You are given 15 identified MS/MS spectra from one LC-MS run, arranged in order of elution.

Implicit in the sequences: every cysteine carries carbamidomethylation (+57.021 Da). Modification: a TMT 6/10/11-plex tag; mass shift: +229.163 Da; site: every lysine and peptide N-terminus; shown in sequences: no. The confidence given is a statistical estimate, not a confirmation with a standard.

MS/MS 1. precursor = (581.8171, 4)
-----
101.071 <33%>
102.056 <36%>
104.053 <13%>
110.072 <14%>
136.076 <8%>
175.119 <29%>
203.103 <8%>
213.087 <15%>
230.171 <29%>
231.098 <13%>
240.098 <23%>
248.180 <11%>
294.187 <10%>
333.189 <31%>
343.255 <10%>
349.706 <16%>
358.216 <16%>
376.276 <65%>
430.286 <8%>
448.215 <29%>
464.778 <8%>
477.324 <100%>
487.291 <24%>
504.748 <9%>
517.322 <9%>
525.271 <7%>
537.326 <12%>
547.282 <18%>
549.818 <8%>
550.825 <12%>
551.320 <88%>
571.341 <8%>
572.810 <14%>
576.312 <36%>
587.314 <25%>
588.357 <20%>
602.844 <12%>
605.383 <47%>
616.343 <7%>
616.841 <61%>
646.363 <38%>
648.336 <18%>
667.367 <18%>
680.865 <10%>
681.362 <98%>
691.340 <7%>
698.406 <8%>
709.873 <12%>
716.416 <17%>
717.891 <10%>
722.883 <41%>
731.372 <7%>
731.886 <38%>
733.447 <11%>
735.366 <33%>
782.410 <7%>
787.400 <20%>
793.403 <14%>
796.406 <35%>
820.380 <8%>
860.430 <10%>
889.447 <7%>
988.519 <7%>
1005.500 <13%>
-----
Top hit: KQEEQMETEQQTK, 99%
Organism: Rattus norvegicus | Order not fixed by the main ion series: K1-E4
Ions assigned: 477.324 (y2), 681.362 (b7^2+), 551.320 (b5^2+), 376.276 (y1), 616.841 (b6^2+), 605.383 (y3), 722.883 (b8-H2O^2+), 731.886 (b8^2+), 102.056 (immonium E), 796.406 (b9^2+), 101.071 (immonium Q), 230.171 (whole tag), 487.291 (b4^2+), 787.400 (b9-H2O^2+), 588.357 (y3-NH3), 716.416 (y4-NH3), 358.216 (y4-H2O^2+), 213.087 (internal-ET-H2O), 231.098 (internal-ET), 104.053 (immonium M), 733.447 (y4), 860.430 (b10^2+), 294.187 (y3-H2O^2+), 203.103 (internal-ET-CO)

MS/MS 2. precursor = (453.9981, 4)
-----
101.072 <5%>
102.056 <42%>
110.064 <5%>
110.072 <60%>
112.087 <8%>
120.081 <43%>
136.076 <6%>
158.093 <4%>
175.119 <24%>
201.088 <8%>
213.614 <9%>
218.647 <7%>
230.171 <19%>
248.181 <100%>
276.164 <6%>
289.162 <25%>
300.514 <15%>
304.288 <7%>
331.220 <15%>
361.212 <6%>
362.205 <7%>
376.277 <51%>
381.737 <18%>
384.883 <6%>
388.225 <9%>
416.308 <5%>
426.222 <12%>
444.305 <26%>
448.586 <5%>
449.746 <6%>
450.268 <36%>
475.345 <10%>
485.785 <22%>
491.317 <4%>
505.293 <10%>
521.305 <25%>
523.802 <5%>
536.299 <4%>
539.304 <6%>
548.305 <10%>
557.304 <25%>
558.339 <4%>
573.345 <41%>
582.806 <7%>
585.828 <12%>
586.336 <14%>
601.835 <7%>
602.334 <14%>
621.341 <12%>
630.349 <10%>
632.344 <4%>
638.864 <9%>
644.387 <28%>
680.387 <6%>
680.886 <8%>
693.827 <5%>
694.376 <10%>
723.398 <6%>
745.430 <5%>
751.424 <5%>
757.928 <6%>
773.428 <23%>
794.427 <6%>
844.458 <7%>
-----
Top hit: TSFRPVEVGGQHGGR, 99%
Organism: Rattus norvegicus | Order not fixed by the main ion series: S2-R4, P5-E7, V8-G9
Ions assigned: 110.072 (immonium H), 120.081 (immonium F), 102.056 (immonium E), 450.268 (b6-H2O^2+), 289.162 (y3), 175.119 (y1), 230.171 (whole tag), 331.220 (b1), 621.341 (b10-H2O^2+), 426.222 (y4), 694.376 (b11^2+), 630.349 (b10^2+), 213.614 (y4^2+), 112.087 (immonium R-NH3), 601.835 (b9^2+), 361.212 (b4^2+), 449.746 (precursor-NH3^4+), 101.072 (immonium Q), 523.802 (b7^2+), 158.093 (y1-NH3)

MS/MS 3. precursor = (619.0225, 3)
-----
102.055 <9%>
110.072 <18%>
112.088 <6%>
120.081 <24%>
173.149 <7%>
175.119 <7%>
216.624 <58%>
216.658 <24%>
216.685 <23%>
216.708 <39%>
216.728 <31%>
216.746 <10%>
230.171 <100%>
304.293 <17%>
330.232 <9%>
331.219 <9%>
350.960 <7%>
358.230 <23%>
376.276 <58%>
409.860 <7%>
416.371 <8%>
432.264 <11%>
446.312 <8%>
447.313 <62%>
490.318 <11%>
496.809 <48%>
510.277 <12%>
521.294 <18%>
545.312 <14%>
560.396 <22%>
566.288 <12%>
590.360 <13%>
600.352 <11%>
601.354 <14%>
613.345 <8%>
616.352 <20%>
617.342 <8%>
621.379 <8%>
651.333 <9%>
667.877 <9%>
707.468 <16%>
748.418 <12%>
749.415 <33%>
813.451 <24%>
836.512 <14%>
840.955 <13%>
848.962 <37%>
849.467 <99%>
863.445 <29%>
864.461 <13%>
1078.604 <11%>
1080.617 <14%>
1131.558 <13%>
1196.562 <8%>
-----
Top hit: QYVQDREFIAK, 99%
Order not fixed by the main ion series: V3-Q4
Ions assigned: 230.171 (whole tag), 447.313 (y2), 376.276 (y1), 496.809 (y6^2+), 749.415 (y10^2+), 863.445 (b5), 120.081 (immonium F), 358.230 (b1), 560.396 (y3), 521.294 (b2), 707.468 (y4), 836.512 (y5), 545.312 (y7-H2O^2+), 1131.558 (b7-NH3), 510.277 (b6^2+), 566.288 (b7-NH3^2+), 748.418 (b4), 330.232 (a1), 667.877 (y9^2+), 102.055 (immonium E), 613.345 (precursor-NH3^3+), 112.088 (immonium R-NH3)

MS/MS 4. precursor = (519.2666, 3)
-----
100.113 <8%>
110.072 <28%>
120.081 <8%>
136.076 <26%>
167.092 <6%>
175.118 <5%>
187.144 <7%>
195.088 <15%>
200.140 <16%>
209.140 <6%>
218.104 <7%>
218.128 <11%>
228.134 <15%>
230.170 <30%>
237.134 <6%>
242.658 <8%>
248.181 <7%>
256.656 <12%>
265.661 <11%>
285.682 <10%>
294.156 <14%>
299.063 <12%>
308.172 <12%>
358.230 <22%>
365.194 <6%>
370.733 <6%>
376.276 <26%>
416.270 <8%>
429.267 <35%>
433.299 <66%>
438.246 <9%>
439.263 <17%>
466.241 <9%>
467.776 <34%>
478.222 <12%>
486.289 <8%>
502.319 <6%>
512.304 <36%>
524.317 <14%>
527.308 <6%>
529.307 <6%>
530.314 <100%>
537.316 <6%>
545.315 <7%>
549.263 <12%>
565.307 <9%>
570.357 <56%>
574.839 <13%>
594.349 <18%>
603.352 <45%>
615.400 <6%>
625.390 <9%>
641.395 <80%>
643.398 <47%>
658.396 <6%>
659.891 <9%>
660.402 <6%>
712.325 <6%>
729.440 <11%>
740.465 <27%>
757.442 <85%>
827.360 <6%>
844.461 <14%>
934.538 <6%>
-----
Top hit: EVSLADYASSER, 90%
Organism: Rattus norvegicus | Order not fixed by the main ion series: E1-S3, S9-E11
Ions assigned: 230.170 (whole tag), 136.076 (immonium Y), 844.461 (b6), 549.263 (y5), 478.222 (y4), 729.440 (b5), 545.315 (b3), 658.396 (b4), 712.325 (y6), 827.360 (y7), 527.308 (b3-H2O), 175.118 (y1)
Probable co-eluting peptide: QATINIGTIGHVAHGK/4 at m/z 519.56, with 376.276 (y1), 429.267 (b2), 433.299 (y2), 530.314 (b3), 570.357 (y3), 641.395 (y4), 643.398 (b4), 740.465 (y5), 757.442 (b5), 934.538 (y7)

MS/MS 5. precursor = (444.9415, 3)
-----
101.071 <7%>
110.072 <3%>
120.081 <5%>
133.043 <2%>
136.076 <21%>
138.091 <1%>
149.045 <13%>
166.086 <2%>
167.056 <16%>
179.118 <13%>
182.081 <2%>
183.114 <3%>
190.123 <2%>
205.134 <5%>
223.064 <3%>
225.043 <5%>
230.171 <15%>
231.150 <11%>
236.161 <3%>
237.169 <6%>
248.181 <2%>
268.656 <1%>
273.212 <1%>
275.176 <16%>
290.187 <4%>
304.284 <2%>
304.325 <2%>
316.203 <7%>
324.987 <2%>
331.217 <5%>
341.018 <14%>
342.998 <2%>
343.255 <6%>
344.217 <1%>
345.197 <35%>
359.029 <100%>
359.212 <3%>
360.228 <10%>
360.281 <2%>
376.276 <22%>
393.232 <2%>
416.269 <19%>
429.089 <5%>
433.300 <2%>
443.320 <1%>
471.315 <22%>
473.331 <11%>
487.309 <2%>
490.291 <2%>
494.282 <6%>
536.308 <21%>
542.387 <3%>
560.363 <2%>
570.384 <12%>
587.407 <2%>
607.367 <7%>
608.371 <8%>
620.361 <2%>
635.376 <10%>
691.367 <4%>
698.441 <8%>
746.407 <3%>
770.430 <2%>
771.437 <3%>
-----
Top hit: LQVQVCK, 99%
Organism: Rattus norvegicus | Order not fixed by the main ion series: none
Ions assigned: 471.315 (b2), 376.276 (y1), 536.308 (y2), 230.171 (whole tag), 570.384 (b3), 635.376 (y3), 698.441 (b4), 101.071 (immonium Q), 343.255 (b1), 746.407 (y4-NH3), 542.387 (a3), 133.043 (immonium C(cam)), 443.320 (a2), 268.656 (y2^2+)

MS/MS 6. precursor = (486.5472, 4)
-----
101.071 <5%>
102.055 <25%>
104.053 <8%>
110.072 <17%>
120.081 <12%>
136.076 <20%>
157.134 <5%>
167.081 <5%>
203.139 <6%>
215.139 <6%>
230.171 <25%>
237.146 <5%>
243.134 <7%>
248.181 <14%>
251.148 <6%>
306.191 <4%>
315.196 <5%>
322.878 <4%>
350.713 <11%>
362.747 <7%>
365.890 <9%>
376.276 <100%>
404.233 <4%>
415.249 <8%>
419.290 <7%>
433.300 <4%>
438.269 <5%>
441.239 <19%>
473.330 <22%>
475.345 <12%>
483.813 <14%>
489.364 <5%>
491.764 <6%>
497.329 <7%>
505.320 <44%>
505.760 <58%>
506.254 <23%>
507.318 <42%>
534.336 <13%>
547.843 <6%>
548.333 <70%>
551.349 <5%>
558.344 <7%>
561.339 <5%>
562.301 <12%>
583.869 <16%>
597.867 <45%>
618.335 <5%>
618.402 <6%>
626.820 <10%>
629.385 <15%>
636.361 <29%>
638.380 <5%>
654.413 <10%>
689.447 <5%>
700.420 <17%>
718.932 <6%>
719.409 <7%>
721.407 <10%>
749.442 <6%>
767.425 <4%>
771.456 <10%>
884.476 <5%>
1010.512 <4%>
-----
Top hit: KHLEEVLEMK, 99%
Organism: Rattus norvegicus | Order not fixed by the main ion series: K1-H2
Ions assigned: 376.276 (y1), 548.333 (b5^2+), 597.867 (b6^2+), 507.318 (y2), 636.361 (y3), 230.171 (whole tag), 102.055 (immonium E), 110.072 (immonium H), 483.813 (b4^2+), 654.413 (b7^2+), 365.890 (b5^3+), 104.053 (immonium M), 419.290 (b3^2+), 243.134 (internal-LE), 362.747 (b2^2+), 718.932 (b8^2+), 215.139 (internal-LE-CO), 749.442 (y4), 322.878 (b4^3+)

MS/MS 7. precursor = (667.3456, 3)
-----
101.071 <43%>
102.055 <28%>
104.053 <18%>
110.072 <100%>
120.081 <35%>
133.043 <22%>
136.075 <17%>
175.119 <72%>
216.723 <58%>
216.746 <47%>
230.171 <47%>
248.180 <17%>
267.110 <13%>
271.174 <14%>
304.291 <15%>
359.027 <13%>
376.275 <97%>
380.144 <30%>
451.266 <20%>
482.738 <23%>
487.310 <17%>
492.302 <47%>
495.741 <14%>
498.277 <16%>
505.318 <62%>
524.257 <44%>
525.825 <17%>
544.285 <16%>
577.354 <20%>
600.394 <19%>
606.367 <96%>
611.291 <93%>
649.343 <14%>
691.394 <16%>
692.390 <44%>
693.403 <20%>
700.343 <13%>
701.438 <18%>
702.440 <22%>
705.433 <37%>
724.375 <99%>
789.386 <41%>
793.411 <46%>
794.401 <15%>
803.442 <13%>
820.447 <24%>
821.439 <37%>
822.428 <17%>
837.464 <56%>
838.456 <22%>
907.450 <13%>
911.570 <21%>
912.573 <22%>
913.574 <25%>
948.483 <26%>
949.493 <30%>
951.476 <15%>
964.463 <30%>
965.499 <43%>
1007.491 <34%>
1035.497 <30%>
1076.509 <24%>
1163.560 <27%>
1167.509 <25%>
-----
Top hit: VYWDNGAQIISPHDR, 99%
Organism: Rattus norvegicus | Order not fixed by the main ion series: V1-Y2, W3-D4, P12-D14
Ions assigned: 110.072 (immonium H), 724.375 (y6), 611.291 (y5), 175.119 (y1), 837.464 (y7), 230.171 (whole tag), 492.302 (b2), 793.411 (b4), 524.257 (y4), 965.499 (y8), 101.071 (immonium Q), 949.493 (y8-NH3 isotope), 964.463 (b6), 1035.497 (b7), 1163.560 (b8), 948.483 (y8-NH3), 820.447 (y7-NH3), 136.075 (immonium Y), 907.450 (b5)
Probable co-eluting peptide: SGIITPIHEQWEK/3 at m/z 666.05, with 376.275 (y1), 487.310 (b3), 505.318 (y2), 600.394 (b4), 691.394 (y3), 701.438 (b5), 911.570 (b7)

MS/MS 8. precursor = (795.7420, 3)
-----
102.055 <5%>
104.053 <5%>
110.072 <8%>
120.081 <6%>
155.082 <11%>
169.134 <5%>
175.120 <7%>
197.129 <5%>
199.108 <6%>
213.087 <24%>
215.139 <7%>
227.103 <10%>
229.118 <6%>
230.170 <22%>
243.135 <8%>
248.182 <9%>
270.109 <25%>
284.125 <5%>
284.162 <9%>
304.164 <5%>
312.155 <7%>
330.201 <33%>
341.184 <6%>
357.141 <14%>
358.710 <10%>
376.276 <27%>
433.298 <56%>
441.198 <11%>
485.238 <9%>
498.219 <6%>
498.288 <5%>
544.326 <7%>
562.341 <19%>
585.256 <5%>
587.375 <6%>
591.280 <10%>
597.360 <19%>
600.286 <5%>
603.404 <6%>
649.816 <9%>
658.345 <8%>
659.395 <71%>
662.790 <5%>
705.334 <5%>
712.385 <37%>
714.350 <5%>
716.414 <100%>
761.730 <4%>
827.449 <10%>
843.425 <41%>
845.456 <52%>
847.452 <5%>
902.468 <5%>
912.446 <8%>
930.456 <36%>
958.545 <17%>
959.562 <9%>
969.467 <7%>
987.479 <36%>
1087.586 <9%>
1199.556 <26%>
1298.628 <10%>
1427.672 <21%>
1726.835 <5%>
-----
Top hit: GPNVDMSGPDVEIEGPEGK, 99%
Organism: Rattus norvegicus | Order not fixed by the main ion series: G1-N3, P9-D10
Ions assigned: 716.414 (y5), 659.395 (y4), 433.298 (y2), 845.456 (y6), 843.425 (b6), 712.385 (b5), 987.479 (b8), 930.456 (b7), 330.201 (y4^2+), 376.276 (y1), 1199.556 (b10), 270.109 (internal-GPD), 213.087 (internal-PD), 230.170 (whole tag), 1427.672 (b12), 597.360 (b4), 562.341 (y3), 958.545 (y7), 357.141 (internal-SGPD), 441.198 (internal-PDVE), 155.082 (internal-GP), 227.103 (internal-PE), 827.449 (y6-H2O), 358.710 (y5^2+), 1298.628 (b11), 1087.586 (y8), 243.135 (internal-EI), 912.446 (b7-H2O), 312.155 (internal-PDV), 544.326 (y3-H2O), 969.467 (b8-H2O), 215.139 (internal-EI-CO), 229.118 (internal-VE), 199.108 (internal-PE-CO), 104.053 (immonium M), 284.125 (internal-EGP), 102.055 (immonium E), 498.288 (b3), 902.468 (a7), 1726.835 (b15)

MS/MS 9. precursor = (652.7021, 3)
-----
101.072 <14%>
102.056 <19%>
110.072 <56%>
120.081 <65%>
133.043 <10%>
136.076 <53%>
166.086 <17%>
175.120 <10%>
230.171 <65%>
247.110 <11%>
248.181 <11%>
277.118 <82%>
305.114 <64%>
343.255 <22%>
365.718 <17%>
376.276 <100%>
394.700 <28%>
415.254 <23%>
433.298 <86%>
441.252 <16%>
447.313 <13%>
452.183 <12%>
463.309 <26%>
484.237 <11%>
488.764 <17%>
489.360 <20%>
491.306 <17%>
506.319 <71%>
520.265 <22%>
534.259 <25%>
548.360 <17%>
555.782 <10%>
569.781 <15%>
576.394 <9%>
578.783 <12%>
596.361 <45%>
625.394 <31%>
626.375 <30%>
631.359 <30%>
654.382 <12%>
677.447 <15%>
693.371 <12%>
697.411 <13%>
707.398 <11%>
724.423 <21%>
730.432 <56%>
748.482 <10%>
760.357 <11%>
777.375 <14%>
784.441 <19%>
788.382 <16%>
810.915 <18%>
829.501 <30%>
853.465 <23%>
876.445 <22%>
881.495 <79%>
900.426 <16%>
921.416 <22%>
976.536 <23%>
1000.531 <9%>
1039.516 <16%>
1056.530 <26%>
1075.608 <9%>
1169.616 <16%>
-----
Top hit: ISSNVVM(ox)VPSAYSK, 99%
Organism: Rattus norvegicus | Order not fixed by the main ion series: S2-N4
Ions assigned: 376.276 (y1), 881.495 (y6), 230.171 (whole tag), 730.432 (b5), 136.076 (immonium Y), 626.375 (y3), 631.359 (b4), 829.501 (b6), 463.309 (y2), 976.536 (b7), 343.255 (b1), 784.441 (y5), 441.252 (y6^2+), 697.411 (y4), 1075.608 (b8)

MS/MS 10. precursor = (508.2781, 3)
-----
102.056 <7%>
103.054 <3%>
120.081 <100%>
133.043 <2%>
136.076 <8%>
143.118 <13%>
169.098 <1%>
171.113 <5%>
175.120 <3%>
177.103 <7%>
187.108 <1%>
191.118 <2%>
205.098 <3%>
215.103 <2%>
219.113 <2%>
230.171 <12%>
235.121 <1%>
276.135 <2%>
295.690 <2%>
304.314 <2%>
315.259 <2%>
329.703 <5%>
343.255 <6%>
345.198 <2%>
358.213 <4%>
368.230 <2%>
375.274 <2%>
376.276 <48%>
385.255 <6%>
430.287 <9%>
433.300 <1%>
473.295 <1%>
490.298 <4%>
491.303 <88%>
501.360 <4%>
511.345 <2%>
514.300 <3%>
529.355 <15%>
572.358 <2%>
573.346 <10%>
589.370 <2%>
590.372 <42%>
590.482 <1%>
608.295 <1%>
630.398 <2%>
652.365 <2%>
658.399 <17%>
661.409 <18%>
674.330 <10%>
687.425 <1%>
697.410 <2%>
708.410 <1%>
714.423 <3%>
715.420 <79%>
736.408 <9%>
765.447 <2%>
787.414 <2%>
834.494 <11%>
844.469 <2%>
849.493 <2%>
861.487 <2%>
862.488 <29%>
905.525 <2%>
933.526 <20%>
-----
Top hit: ITEYLCEPLR, 90%
Order not fixed by the main ion series: T2-E3, P8-L9
Ions assigned: 230.171 (whole tag), 573.346 (b3), 674.330 (y5), 736.408 (b4), 136.076 (immonium Y), 102.056 (immonium E), 385.255 (y3), 343.255 (b1), 175.120 (y1), 514.300 (y4), 133.043 (immonium C(cam)), 849.493 (b5), 787.414 (y6), 368.230 (y3-NH3), 315.259 (a1), 708.410 (a4)
Probable co-eluting peptide: LSVEGFAVDK/3 at m/z 508.30, with 376.276 (y1), 430.287 (b2), 491.303 (y2), 529.355 (b3), 590.372 (y3), 658.399 (b4), 661.409 (y4), 715.420 (b5), 862.488 (b6), 933.526 (b7)

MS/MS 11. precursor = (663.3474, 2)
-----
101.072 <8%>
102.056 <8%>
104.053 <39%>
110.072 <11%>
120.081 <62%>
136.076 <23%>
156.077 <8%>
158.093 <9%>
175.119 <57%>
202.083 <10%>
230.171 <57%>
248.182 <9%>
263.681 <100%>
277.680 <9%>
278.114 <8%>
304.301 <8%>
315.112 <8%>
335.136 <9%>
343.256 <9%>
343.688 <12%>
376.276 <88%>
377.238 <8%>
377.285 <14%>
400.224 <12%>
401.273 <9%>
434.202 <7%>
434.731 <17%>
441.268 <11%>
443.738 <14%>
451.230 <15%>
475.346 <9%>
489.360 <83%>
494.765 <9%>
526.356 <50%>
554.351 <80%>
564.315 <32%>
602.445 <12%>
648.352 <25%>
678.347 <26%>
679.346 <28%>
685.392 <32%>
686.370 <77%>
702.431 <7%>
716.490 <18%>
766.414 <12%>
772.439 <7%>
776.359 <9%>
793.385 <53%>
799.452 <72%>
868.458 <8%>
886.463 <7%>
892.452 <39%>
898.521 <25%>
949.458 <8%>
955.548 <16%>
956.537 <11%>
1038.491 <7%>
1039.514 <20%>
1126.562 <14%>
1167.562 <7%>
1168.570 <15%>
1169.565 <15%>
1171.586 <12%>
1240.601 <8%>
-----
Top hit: FWDMTQLR, 98%
Order not fixed by the main ion series: W2-D3, M4-Q6
Ions assigned: 120.081 (immonium F), 230.171 (whole tag), 175.119 (y1), 104.053 (immonium M), 678.347 (b3), 648.352 (y5), 158.093 (y1-NH3), 101.072 (immonium Q), 377.238 (b1), 949.458 (y7), 1038.491 (b6)

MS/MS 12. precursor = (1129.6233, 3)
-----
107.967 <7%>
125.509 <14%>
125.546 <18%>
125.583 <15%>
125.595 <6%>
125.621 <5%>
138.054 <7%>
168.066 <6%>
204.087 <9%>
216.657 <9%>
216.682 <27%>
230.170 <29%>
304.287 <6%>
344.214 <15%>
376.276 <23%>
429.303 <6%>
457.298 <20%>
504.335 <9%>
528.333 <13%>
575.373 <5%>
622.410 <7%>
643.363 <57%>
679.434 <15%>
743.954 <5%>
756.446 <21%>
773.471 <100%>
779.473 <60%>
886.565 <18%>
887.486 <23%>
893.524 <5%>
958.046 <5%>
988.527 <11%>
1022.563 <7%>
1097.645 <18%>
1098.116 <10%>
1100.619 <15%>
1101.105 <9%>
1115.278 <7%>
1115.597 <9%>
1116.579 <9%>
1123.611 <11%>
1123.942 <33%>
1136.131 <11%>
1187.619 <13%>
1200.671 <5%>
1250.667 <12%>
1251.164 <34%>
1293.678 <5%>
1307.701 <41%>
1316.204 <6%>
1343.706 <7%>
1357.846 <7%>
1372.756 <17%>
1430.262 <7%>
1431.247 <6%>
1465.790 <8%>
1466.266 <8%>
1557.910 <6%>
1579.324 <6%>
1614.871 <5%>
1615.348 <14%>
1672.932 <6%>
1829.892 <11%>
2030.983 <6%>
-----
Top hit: NIADLMTQAGVEELDAENKIPTAQK, 99%
Organism: Rattus norvegicus | Order not fixed by the main ion series: G10-V11, P21-T22
Ions assigned: 773.471 (y5), 779.473 (y10^2+), 643.363 (b4), 1307.701 (b20^2+), 1251.164 (b19^2+), 1123.942 (precursor-NH3^3+), 230.170 (whole tag), 376.276 (y1), 887.486 (b6), 756.446 (b5), 457.298 (b2), 886.565 (y6), 1372.756 (y21^2+), 679.434 (y8^2+), 344.214 (b1), 1100.619 (y16^2+), 528.333 (b3), 1187.619 (b9), 1250.667 (y19^2+), 1136.131 (y17^2+), 988.527 (b7), 1829.892 (b15), 1123.611 (precursor-H2O^3+), 1116.579 (b8), 504.335 (y2), 1465.790 (y23^2+), 1022.563 (y14^2+), 622.410 (y7^2+), 1357.846 (y8), 1343.706 (b11), 1430.262 (y22^2+), 1316.204 (y20^2+), 1557.910 (y10), 429.303 (a2), 1672.932 (y11), 743.954 (y9^2+), 893.524 (y12^2+), 575.373 (y3), 958.046 (y13^2+)

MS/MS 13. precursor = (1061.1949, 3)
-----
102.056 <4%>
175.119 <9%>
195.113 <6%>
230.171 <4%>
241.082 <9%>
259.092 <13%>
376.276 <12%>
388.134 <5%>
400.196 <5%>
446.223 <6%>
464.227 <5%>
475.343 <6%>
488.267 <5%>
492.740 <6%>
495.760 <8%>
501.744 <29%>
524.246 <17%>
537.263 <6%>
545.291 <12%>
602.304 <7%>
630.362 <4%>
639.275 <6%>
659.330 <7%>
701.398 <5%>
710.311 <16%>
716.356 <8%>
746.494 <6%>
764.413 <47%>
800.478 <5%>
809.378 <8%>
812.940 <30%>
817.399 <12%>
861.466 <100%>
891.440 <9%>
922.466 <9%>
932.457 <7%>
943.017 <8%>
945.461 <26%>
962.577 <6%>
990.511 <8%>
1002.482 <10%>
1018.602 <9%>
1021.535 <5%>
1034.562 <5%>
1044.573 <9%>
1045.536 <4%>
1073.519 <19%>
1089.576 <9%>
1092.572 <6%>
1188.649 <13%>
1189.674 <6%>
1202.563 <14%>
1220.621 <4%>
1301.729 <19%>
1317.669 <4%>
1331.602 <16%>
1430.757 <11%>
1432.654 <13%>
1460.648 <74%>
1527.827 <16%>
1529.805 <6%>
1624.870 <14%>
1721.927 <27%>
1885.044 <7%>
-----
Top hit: GGGSGGGGTQGAEEEPPPPLQAVLVADSFDR, 99%
Organism: Rattus norvegicus | Order not fixed by the main ion series: G1-S4, P19-L20, S28-D30
Ions assigned: 861.466 (y16^2+), 1460.648 (b15), 764.413 (y14^2+), 812.940 (y15^2+), 1721.927 (y16), 945.461 (b10), 1073.519 (b12), 524.246 (y4), 1527.827 (y14), 1331.602 (b14), 710.311 (y6), 1624.870 (y15), 1202.563 (b13), 259.092 (internal-EE), 1432.654 (a15), 817.399 (b9), 545.291 (b5), 1430.757 (y13), 1002.482 (b11), 175.119 (y1), 922.466 (y8), 241.082 (internal-EE-H2O), 990.511 (y18^2+), 716.356 (b8), 809.378 (y7), 659.330 (b7), 195.113 (internal-PP), 1092.572 (y10), 639.275 (y5), 488.267 (b4), 1021.535 (y9), 388.134 (internal-EEE), 630.362 (internal-PPPPLQ), 230.171 (whole tag), 1220.621 (y11), 102.056 (immonium E)

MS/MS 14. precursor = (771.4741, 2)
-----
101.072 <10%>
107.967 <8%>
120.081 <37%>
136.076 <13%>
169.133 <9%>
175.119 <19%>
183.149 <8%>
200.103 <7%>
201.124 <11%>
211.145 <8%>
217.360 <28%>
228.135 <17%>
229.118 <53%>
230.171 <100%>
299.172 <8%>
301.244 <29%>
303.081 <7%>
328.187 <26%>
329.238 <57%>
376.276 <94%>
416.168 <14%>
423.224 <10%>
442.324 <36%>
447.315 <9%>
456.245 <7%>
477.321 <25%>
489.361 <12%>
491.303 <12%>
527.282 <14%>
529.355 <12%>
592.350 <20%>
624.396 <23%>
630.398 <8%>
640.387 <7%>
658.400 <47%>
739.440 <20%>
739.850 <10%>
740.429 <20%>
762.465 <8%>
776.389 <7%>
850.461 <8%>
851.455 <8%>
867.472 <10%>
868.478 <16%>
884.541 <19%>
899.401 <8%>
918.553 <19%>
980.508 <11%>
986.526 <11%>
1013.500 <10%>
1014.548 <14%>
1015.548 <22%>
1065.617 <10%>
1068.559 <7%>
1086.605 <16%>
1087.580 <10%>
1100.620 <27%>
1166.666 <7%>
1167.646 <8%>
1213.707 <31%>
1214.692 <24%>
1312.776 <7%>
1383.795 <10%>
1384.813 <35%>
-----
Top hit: VISELFFTK, 99%
Order not fixed by the main ion series: L5-F6
Ions assigned: 230.171 (whole tag), 376.276 (y1), 329.238 (b1), 658.400 (b4), 120.081 (immonium F), 442.324 (b2), 1213.707 (y8), 301.244 (a1), 1100.620 (y7), 477.321 (y2), 624.396 (y3), 884.541 (y5), 918.553 (b6), 529.355 (b3), 201.124 (internal-IS), 1065.617 (b7), 762.465 (precursor-H2O^2+), 640.387 (b4-H2O), 1166.666 (b8)

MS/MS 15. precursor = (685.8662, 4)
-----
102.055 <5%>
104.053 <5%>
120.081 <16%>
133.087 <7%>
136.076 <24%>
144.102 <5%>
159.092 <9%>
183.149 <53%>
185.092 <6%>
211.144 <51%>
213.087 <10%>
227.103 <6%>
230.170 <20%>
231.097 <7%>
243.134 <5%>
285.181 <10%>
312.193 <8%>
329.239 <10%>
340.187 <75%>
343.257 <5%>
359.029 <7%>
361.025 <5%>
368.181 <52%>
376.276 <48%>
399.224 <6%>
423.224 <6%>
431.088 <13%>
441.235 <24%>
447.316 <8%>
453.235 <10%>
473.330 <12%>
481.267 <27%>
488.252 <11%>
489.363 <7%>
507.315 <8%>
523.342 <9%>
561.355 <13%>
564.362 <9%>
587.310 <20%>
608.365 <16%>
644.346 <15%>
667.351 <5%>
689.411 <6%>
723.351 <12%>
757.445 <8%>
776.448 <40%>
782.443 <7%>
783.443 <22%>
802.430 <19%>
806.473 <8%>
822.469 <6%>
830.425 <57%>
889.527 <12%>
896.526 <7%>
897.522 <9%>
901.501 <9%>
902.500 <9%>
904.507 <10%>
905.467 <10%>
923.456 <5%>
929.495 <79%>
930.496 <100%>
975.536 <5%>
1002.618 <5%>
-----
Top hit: DGSYAVTYVPLTAGMYTLTMK, 90%
Organism: Rattus norvegicus | Order not fixed by the main ion series: D1-A5, V6-T7, Y8-A13, G14-L18
Ions assigned: 376.276 (y1), 136.076 (immonium Y), 587.310 (y8^2+), 230.170 (whole tag), 608.365 (y3), 723.351 (b5), 905.467 (b7-H2O), 507.315 (y2), 923.456 (b7), 104.053 (immonium M)

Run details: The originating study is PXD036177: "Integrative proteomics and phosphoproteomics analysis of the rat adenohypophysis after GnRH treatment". Sample source (organism): Rattus norvegicus. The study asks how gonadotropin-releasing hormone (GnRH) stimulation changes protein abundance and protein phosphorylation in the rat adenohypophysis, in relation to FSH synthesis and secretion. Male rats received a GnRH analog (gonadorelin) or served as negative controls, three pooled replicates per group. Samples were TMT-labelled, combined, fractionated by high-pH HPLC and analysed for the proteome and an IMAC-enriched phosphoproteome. Conditions of this sample: material: adenohypophysis; multiplexed conditions: negative control and GnRH (gonadorelin) treated. Protease: trypsin. MS instrument: Q Exactive HF | fragmentation: HCD.